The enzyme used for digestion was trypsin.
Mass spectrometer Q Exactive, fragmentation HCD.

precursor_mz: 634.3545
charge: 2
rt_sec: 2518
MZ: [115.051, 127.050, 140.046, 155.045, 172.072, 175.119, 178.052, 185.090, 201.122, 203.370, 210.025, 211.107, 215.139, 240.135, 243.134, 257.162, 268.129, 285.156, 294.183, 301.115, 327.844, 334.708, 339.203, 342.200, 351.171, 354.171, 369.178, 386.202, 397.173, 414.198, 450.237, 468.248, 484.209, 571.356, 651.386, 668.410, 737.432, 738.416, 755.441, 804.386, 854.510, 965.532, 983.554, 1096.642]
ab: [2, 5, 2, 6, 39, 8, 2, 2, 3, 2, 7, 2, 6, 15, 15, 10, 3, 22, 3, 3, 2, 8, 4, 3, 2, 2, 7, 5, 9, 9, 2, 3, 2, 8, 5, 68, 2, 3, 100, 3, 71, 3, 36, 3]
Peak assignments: [(175.12, "y1+"), (571.36, "y5+"), (668.41, "y6+"), (334.71, "y6++"), (755.44, "y7+"), (854.51, "y8+"), (983.55, "y9+"), (1096.64, "y10+"), (172.07, "b2+"), (285.16, "b3+"), (414.20, "b4+"), (651.39, "y6-NH3+"), (737.43, "y7-H2O+"), (738.42, "y7-NH3+"), (155.05, "b2-NH3+"), (268.13, "b3-NH3+"), (397.17, "b4-NH3+"), (257.16, "a3+"), (386.20, "a4+"), (185.09, "int(SP)"), (201.12, "int(VT)"), (215.14, "int(LE-CO)"), (243.13, "int(LE)"), (294.18, "int(PPV)"), (342.20, "int(LEV)")]
Rank 1: GNLEVSPPVTVR (99%)
Mods: none
Mass error: +1.0 ppm
Explained intensity: 86%
Bond coverage: 7 of 11
From protein: Protein-arginine deiminase type-4 (PADI4, Q9UM07)
Protein positions: 408-419
Protein's organism: Homo sapiens
Neutral mass: 1266.694 Da
Specificity: one end was not made by the enzyme
Order taken from the database: G1-N2, P8-V11